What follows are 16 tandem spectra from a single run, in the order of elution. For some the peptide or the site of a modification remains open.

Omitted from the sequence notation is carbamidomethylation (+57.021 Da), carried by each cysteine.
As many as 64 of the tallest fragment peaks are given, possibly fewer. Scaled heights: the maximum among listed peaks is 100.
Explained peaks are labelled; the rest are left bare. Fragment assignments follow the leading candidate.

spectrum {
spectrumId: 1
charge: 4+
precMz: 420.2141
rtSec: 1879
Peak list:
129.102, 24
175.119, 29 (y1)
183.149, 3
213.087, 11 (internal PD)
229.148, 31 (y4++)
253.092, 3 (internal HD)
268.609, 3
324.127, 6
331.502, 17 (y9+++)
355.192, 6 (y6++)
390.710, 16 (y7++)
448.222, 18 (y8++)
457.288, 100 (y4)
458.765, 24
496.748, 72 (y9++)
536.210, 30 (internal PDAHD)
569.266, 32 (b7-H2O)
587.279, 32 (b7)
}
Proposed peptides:
1) DGKGAGTVPDAHDPGKR (confidence 0.90)

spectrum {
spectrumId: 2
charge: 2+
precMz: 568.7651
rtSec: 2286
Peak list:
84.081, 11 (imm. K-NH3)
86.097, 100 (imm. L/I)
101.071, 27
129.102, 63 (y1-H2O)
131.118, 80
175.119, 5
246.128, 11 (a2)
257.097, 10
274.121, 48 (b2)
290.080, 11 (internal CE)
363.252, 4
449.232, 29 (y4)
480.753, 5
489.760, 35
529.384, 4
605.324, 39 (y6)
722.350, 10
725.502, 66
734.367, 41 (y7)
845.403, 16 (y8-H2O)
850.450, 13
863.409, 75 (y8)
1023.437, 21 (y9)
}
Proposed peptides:
1) LCEEGVSNTK (confidence 0.99)

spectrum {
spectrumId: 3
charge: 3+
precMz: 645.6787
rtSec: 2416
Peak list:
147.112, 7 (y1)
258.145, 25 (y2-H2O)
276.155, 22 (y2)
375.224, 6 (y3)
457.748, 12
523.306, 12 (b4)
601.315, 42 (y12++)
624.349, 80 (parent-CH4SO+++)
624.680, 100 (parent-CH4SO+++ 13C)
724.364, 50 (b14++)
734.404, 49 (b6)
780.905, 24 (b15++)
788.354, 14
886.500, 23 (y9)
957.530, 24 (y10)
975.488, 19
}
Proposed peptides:
1) RHTKPNPM[Oxidation]AGVQGGIVEK (confidence 0.65)
2) RHTKPNPMSGVQGGIVEK (confidence 0.25)
More than one peptide fits the precursor and some of the fragments.

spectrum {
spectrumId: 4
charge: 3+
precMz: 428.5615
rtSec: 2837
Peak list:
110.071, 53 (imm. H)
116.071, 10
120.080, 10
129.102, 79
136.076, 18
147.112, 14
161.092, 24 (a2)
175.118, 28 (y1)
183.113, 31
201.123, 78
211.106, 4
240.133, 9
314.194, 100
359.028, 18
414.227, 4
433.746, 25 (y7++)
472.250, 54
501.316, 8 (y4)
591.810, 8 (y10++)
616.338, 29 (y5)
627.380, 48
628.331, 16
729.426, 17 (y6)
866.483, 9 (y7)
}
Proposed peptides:
1) TSTQHIDVVQR (confidence 0.99)

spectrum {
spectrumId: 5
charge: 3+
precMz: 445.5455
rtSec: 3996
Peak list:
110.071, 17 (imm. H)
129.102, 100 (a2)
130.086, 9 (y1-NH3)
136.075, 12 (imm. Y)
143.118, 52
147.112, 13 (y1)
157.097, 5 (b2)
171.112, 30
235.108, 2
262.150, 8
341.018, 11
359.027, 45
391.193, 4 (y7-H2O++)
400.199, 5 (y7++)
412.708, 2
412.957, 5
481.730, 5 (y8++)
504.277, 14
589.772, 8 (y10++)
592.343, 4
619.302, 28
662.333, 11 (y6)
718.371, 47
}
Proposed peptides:
1) GVTDYHSLDAEK (confidence 0.90)

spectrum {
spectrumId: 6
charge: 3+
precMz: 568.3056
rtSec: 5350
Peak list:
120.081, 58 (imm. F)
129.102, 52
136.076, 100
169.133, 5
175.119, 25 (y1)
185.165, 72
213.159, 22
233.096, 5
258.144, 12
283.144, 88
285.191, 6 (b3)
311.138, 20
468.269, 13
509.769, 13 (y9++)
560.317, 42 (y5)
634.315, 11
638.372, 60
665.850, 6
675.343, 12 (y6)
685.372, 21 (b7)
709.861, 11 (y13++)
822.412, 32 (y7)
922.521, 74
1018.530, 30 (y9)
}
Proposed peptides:
1) KGVPMATPVFDGAKER (confidence 0.90)

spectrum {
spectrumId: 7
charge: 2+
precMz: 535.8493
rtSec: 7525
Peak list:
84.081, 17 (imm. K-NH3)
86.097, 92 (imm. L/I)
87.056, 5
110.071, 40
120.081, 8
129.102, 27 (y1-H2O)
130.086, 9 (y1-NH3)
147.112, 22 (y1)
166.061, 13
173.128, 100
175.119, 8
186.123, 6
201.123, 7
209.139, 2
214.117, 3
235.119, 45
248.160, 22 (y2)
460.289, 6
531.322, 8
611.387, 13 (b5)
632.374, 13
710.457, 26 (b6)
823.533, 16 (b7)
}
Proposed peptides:
1) RIDIIVLTK (confidence 0.99)

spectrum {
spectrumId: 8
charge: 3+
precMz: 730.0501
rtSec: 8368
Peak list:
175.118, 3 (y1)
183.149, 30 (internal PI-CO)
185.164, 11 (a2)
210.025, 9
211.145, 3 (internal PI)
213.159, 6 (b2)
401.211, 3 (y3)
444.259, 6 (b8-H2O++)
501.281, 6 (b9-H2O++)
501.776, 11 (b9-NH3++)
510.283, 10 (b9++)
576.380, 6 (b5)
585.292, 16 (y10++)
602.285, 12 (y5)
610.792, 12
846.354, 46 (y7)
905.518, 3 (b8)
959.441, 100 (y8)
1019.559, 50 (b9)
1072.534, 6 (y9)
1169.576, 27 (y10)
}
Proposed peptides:
1) VLIHINNTNPILDENSPER (confidence 0.98)

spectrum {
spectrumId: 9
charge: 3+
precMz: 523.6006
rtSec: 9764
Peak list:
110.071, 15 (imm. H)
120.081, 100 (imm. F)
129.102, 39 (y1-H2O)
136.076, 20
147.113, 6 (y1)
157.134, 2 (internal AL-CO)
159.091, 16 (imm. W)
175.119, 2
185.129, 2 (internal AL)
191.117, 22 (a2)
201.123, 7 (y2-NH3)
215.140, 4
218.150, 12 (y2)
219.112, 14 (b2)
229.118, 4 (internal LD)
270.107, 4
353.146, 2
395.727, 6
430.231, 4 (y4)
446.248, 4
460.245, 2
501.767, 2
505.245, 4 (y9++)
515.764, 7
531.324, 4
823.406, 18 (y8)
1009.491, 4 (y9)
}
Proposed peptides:
1) FALDLWGAQHPDAK (confidence 0.90)

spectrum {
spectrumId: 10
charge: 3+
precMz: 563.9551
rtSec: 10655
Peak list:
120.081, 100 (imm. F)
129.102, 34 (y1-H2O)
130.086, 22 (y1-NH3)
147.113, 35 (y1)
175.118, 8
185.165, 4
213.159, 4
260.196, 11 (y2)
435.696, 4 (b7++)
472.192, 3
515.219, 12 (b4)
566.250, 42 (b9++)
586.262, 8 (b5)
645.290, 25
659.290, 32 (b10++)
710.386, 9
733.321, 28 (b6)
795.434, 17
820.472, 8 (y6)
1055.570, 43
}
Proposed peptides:
1) ERNDAFHFNWLLK (confidence 0.99)

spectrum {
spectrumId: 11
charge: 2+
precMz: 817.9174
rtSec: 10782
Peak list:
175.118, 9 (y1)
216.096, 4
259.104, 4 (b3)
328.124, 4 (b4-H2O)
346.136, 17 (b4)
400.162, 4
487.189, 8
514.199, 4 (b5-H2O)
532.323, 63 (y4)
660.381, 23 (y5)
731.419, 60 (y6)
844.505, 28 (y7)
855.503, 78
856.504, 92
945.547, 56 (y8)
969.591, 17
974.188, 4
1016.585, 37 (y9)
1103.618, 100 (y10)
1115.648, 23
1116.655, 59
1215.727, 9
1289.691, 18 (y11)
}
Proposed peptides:
1) SGNSWSATLAQPIFR (confidence 0.99)

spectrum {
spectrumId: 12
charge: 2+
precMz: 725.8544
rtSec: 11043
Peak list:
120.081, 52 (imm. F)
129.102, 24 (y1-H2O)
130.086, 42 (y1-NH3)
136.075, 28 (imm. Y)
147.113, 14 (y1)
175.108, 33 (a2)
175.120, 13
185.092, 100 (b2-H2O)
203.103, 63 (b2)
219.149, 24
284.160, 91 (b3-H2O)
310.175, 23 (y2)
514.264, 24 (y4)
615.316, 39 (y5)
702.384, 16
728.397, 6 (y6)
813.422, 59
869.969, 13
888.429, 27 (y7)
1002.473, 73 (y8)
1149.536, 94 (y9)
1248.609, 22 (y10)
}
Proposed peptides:
1) TTVFNCLTGFYK (confidence 0.99)

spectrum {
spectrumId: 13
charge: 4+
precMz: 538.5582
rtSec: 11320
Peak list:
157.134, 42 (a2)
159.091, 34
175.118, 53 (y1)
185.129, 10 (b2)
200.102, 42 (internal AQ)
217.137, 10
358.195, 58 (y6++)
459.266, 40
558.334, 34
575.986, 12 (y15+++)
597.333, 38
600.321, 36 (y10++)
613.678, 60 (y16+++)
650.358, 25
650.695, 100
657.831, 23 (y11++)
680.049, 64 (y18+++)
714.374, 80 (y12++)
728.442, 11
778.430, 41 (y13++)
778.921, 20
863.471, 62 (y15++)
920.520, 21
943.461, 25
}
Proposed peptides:
1) IAQLGLKLDELLEGPTRER (confidence 0.99)

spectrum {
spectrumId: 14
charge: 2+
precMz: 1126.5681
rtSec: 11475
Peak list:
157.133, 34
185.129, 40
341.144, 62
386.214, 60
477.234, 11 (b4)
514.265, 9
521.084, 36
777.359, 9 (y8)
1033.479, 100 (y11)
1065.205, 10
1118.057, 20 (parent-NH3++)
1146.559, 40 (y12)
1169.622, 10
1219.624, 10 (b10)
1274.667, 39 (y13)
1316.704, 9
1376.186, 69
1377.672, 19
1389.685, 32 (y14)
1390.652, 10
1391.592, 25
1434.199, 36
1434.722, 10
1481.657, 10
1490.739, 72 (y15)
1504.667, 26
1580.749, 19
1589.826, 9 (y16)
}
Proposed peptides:
1) TVFEWVTDKLGAQGTVCAGGR (confidence 0.90)

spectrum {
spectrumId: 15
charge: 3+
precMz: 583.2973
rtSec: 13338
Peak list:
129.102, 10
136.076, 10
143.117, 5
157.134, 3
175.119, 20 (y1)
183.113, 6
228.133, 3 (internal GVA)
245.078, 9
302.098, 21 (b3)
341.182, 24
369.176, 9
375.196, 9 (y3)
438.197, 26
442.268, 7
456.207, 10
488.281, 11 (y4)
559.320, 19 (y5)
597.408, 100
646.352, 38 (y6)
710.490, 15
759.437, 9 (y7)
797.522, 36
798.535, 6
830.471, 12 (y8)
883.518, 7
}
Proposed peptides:
1) DGELFAEGVALSAIAER (confidence 0.99)

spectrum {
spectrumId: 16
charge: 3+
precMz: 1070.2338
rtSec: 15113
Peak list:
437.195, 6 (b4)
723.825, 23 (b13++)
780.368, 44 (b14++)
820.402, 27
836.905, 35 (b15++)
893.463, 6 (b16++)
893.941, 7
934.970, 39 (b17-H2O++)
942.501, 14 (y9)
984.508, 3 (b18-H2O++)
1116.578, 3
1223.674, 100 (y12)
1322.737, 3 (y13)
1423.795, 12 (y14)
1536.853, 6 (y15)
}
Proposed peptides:
1) MAPHPLFDVEGHDLIITVPLAPWEAALGAK (confidence 0.90)

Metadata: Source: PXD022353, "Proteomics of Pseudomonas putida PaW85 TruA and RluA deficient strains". Sample: Pseudomonas putida KT2440. Proteins were proteolysed with trypsin. Analysis was carried out on LTQ Orbitrap XL.